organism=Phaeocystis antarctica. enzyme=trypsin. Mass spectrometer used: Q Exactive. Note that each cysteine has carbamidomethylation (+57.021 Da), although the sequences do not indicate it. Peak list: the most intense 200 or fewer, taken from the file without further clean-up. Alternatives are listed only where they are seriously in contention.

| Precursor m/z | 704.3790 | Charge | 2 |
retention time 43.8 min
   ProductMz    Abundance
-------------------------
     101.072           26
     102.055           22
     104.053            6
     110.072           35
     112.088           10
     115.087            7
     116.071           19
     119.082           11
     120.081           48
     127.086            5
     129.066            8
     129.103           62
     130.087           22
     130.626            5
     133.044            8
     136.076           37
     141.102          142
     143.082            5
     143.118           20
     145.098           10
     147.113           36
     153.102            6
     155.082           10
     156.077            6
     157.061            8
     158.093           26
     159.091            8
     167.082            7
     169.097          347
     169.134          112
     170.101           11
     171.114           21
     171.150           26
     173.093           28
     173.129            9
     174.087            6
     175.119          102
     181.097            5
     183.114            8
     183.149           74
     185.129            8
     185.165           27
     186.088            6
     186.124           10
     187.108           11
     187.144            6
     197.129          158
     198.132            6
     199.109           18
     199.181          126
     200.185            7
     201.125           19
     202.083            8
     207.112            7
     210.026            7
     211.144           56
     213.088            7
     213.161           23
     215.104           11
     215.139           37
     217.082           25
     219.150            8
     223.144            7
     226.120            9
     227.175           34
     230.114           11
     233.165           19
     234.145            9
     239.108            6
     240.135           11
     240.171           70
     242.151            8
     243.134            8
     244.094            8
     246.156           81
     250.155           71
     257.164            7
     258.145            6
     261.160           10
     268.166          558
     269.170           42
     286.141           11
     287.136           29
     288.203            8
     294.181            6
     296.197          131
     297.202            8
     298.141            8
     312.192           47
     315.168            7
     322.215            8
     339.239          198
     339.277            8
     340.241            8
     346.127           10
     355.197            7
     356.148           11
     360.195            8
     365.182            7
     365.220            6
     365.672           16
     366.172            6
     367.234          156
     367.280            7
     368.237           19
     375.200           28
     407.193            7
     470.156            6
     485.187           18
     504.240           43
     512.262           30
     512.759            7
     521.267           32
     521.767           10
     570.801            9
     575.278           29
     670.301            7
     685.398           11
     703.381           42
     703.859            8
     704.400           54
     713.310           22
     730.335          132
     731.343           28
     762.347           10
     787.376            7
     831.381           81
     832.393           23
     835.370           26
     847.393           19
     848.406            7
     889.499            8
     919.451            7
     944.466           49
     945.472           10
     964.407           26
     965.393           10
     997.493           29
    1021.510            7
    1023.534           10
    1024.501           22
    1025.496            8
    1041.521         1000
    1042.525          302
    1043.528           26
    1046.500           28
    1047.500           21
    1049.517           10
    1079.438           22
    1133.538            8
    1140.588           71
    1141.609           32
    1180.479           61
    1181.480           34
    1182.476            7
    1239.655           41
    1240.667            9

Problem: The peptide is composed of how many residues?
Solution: A total of 13 residues.

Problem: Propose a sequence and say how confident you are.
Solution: APVVPLTPEEEAR [0.99]

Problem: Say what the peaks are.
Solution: imm E at 102.06, imm R-NH3 at 112.09, a2 at 141.10, y1-NH3 at 158.09, b2 at 169.10, int. PV-CO at 169.13, b2 M+1 at 170.10, int. TP-CO at 171.11, y1 at 175.12, int. TP-H2O at 181.10, int. PL-CO at 183.15, int. LT-CO at 187.14, int. PV at 197.13, int. PV M+1 at 198.13, int. TP at 199.11, int. PL at 211.14, int. LT at 215.14, a3 at 240.17, y2 at 246.16, b3-H2O at 250.16, b3 at 268.17, b3 M+1 at 269.17, int. PLT-H2O at 294.18, int. PVV at 296.20, int. PVV M+1 at 297.20, int. PLT at 312.19, a4 at 339.24, a4 M+1 at 340.24, int. PEE at 356.15, y6++ at 365.67, y6++ M+1 at 366.17, b4 at 367.23, b4 M+1 at 368.24, y3 at 375.20, y7-H2O++ at 407.19, int. PEEE at 485.19, y4 at 504.24, y9-H2O++ at 512.26, y9++ at 521.27, y9++ M+1 at 521.77, y10++ at 570.80, y6-NH3 at 713.31, y6 at 730.34, y6 M+1 at 731.34, y7 at 831.38, y8 at 944.47, y8 M+1 at 945.47, y9-NH3 at 1024.50, y9-NH3 M+1 at 1025.50, y9 at 1041.52, y9 M+1 at 1042.53, y9 M+2 at 1043.53, y10 at 1140.59, y11 at 1239.66, y11 M+1 at 1240.67